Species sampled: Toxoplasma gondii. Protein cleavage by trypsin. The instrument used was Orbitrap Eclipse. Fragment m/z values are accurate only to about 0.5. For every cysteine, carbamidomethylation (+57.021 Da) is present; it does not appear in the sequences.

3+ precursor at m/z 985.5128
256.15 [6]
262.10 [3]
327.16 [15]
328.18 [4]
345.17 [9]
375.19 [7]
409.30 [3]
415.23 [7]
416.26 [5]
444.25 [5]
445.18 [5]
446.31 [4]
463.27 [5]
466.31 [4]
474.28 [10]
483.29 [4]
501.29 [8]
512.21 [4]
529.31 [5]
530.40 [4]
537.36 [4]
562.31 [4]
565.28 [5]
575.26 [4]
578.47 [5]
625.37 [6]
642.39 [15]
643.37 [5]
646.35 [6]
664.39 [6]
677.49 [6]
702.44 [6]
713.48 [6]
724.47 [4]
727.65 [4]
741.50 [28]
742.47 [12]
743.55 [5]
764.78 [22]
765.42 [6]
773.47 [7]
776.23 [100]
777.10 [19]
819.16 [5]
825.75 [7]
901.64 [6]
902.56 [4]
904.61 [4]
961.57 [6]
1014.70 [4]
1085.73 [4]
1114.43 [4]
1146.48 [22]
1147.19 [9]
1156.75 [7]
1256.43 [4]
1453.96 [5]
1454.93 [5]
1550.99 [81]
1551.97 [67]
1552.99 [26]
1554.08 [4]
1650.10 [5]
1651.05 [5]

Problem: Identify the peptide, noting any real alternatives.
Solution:
1) DASAVGYPAVM(ox)NLVPPSIAALQAGHVFSR - firm

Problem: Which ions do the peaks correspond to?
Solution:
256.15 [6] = b_3-H2O
262.10 [3] = y_2
327.16 [15] = b_4-H2O
328.18 [4] = unassigned
345.17 [9] = b_4
375.19 [7] = unassigned
409.30 [3] = y_3
415.23 [7] = unassigned
416.26 [5] = unassigned
444.25 [5] = b_5
445.18 [5] = unassigned
446.31 [4] = unassigned
463.27 [5] = unassigned
466.31 [4] = unassigned
474.28 [10] = unassigned
483.29 [4] = b_6-H2O
501.29 [8] = b_6
512.21 [4] = unassigned
529.31 [5] = unassigned
530.40 [4] = unassigned
537.36 [4] = unassigned
562.31 [4] = unassigned
565.28 [5] = unassigned
575.26 [4] = unassigned
578.47 [5] = unassigned
625.37 [6] = unassigned
642.39 [15] = unassigned
643.37 [5] = unassigned
646.35 [6] = b_7-H2O
664.39 [6] = b_7
677.49 [6] = unassigned
702.44 [6] = y_6
713.48 [6] = unassigned
724.47 [4] = unassigned
727.65 [4] = y_14 2+
741.50 [28] = unassigned
742.47 [12] = unassigned
743.55 [5] = unassigned
764.78 [22] = y_22 3+
765.42 [6] = unassigned
773.47 [7] = y_7
776.23 [100] = y_15 2+
777.10 [19] = unassigned
819.16 [5] = unassigned
825.75 [7] = y_16 2+
901.64 [6] = y_8
902.56 [4] = y_8 iso1
904.61 [4] = unassigned
961.57 [6] = unassigned
1014.70 [4] = y_9
1085.73 [4] = y_10
1114.43 [4] = unassigned
1146.48 [22] = y_22 2+
1147.19 [9] = unassigned
1156.75 [7] = y_11
1256.43 [4] = y_24 2+
1453.96 [5] = y_14
1454.93 [5] = y_14 iso1
1550.99 [81] = y_15
1551.97 [67] = y_15 iso1
1552.99 [26] = unassigned
1554.08 [4] = unassigned
1650.10 [5] = y_16
1651.05 [5] = y_16 iso1

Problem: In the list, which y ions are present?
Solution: y2, y3, y6, y7, y8, y9, y10, y11, y14, y15, y16, y22 and y24.

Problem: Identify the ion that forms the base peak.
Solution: m/z: 776.23 | Ion: y_15 2+ | Description: the last 15 residues (PPSIAALQAGHVFSR), charge 2+

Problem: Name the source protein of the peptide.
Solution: Uncharacterized protein (TGME49_313780, A0A125YIG0), residues 407 to 435.